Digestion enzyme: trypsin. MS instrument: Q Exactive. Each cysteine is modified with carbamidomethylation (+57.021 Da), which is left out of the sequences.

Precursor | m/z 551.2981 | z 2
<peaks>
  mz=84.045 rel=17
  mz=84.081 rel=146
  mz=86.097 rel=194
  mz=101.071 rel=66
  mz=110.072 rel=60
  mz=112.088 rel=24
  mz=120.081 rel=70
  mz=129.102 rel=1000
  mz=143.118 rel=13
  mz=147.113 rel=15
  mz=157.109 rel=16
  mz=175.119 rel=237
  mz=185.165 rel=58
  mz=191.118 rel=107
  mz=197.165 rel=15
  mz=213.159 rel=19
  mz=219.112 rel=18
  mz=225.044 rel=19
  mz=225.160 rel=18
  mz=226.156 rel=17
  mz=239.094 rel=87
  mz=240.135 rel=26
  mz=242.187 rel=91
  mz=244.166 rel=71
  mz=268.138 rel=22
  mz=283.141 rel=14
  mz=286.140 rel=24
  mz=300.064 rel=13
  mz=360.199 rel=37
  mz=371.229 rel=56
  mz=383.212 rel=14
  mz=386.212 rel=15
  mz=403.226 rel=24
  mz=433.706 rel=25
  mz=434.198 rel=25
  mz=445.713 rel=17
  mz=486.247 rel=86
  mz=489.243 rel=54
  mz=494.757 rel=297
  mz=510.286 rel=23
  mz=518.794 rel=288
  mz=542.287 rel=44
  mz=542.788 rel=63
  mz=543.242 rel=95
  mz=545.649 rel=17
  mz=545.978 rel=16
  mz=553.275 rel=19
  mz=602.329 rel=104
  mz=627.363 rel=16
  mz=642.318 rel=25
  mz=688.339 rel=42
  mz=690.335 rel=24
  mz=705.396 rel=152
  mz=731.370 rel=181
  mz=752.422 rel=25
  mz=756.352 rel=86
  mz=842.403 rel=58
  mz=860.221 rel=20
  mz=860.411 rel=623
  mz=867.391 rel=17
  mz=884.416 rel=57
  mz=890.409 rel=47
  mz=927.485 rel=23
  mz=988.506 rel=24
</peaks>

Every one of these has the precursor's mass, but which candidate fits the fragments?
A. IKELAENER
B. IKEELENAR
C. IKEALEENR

Choice B, IKEELENAR. b and y ions matched in the spectrum: 8 for A, 11 for B and 8 for C.

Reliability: 0.99
Labelled peaks: 860.411 y7, 494.757 y8^2+, 175.119 y1, 86.097 Imm-L/I, 731.370 y6, 84.081 Imm-K-NH3, 602.329 y5, 242.187 b2, 486.247 y8-NH3^2+, 542.788 precursor-NH3^2+, 842.403 y7-H2O, 371.229 b3, 489.243 y4, 360.199 y3, 112.088 Imm-R-NH3, 988.506 y8, 927.485 b8, 225.160 b2-NH3, 84.045 Imm-E-H2O, 157.109 y1-H2O